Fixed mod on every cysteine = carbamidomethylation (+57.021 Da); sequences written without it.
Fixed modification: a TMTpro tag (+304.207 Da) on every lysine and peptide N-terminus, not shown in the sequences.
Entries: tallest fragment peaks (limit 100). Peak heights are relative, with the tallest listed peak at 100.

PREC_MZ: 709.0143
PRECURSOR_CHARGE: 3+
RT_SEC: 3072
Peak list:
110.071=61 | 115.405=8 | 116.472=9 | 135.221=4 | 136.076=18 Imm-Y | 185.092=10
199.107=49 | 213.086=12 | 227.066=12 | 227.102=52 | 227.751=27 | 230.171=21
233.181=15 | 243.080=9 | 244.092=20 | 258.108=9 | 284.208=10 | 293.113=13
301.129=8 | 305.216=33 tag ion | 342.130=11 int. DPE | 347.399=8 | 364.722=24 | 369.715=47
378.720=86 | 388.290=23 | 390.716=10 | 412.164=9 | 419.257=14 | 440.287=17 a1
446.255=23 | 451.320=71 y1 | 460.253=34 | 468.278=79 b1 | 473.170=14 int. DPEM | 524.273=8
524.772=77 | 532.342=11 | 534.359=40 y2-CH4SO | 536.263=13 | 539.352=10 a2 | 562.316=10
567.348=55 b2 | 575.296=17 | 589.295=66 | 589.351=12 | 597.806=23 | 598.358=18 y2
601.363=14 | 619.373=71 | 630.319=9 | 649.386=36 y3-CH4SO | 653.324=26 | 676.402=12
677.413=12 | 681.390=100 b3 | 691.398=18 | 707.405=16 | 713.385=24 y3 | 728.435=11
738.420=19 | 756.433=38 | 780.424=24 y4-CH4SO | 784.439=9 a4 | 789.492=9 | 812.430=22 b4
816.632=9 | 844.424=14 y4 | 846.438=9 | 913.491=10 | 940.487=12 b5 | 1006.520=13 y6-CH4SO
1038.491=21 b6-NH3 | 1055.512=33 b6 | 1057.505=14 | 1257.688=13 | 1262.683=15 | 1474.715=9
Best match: YVNMQDPEMDM[+15.9949]K (confidence 0.99)
PTMs: oxidation on M11
Precursor error: +1.1 ppm
Matched intensity: 36%
Bonds covered: 10 of 11
Protein's organism: Homo sapiens
Order taken from the database: P7-E8

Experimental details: The biological source of the sample is Homo sapiens. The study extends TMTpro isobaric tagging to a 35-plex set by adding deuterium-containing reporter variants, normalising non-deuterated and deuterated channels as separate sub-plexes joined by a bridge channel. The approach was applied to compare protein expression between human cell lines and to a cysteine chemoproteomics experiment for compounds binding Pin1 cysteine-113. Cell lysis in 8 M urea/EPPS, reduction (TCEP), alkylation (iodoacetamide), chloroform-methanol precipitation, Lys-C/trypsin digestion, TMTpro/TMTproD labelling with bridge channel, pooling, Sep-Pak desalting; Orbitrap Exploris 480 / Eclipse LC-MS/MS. Protease: trypsin. For these spectra the fragmentation method was HCD.